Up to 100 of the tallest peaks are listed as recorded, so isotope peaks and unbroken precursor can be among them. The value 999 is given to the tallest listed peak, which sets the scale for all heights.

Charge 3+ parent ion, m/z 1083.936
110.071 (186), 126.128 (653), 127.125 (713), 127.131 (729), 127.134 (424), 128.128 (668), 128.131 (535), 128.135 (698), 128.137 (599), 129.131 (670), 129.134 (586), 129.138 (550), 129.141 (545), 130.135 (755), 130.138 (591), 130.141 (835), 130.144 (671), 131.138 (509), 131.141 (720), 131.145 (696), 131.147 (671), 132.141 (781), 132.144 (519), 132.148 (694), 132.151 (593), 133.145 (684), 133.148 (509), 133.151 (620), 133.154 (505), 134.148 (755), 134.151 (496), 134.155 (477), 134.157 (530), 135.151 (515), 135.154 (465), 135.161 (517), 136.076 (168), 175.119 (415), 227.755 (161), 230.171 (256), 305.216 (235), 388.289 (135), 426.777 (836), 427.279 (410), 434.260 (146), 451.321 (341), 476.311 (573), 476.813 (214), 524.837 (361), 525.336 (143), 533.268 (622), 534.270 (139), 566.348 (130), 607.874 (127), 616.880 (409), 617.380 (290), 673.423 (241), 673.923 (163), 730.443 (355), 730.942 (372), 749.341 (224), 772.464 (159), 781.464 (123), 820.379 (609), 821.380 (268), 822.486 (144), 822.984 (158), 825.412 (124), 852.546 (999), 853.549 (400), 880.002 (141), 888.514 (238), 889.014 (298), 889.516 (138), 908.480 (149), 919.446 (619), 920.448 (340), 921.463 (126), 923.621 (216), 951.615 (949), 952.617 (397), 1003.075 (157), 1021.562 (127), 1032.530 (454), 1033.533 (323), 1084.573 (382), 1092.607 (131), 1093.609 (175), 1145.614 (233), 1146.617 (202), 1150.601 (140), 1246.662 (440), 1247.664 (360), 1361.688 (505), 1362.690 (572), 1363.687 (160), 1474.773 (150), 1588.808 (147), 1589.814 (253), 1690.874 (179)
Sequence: (+304.21)-K(+304.21)DVPPSINTTNIDTLLVATDQTER (99%)
Modifications: a TMTpro tag on the N-terminus and a TMTpro tag on K1
Calculated monoisotopic mass: 3248.7749 Da
Matched intensity: 92%
From protein: CCR4-NOT transcription complex subunit 1 (CNOT1, A5YKK6)
Location: 1064-1087
Protein's organism: Homo sapiens
Precursor neutral mass: 3248.786 Da
Peaks accounted for: 126.13 (reporter), 127.13 (reporter), 127.13 (reporter), 127.13 (reporter), 128.13 (reporter), 128.13 (reporter), 128.14 (reporter), 128.14 (reporter), 129.13 (reporter), 129.13 (reporter), 129.14 (reporter), 129.14 (reporter), 130.14 (reporter), 130.14 (reporter), 130.14 (reporter), 130.14 (reporter), 131.14 (reporter), 131.14 (reporter), 131.15 (reporter), 131.15 (reporter), 132.14 (reporter), 132.14 (reporter), 132.15 (reporter), 132.15 (reporter), 133.15 (reporter), 133.15 (reporter), 133.15 (reporter), 133.15 (reporter), 134.15 (reporter), 134.15 (reporter), 134.16 (reporter), 134.16 (reporter), 135.15 (reporter), 135.15 (reporter), 135.16 (reporter), 175.12 (y1+), 305.22 (tag ion), 426.78 (b2++), 427.28 (b2++ iso1), 476.31 (b3++), 476.81 (b3++ iso1), 524.84 (b4++), 525.34 (b4++ iso1), 533.27 (y4+), 534.27 (y4+ iso1), 607.87 (b6-H2O++), 616.88 (b6++), 617.38 (b6++ iso1), 673.42 (b7++), 673.92 (b7++ iso1), 730.44 (b8++), 730.94 (b8++ iso1), 749.34 (y6+), 772.46 (b9-NH3++), 820.38 (y7+), 821.38 (y7+ iso1), 822.49 (b10-H2O++), 822.98 (b10-H2O++ iso1), 852.55 (b2+), 853.55 (b2+ iso1), 880.00 (b11-NH3++), 888.51 (b11++), 889.01 (b11++ iso1), 889.52 (b11++ iso2), 919.45 (y8+), 920.45 (y8+ iso1), 923.62 (a3+), 951.62 (b3+), 952.62 (b3+ iso1), 1032.53 (y9+), 1033.53 (y9+ iso1), 1145.61 (y10+), 1146.62 (y10+ iso1), 1246.66 (y11+), 1247.66 (y11+ iso1), 1361.69 (y12+), 1362.69 (y12+ iso1), 1363.69 (y12+ iso2), 1474.77 (y13+), 1588.81 (y14+), 1589.81 (y14+ iso1)

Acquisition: organism=Homo sapiens. Conditions of this sample: material: cells. Proteolysis was carried out with trypsin. The fragmentation method was HCD.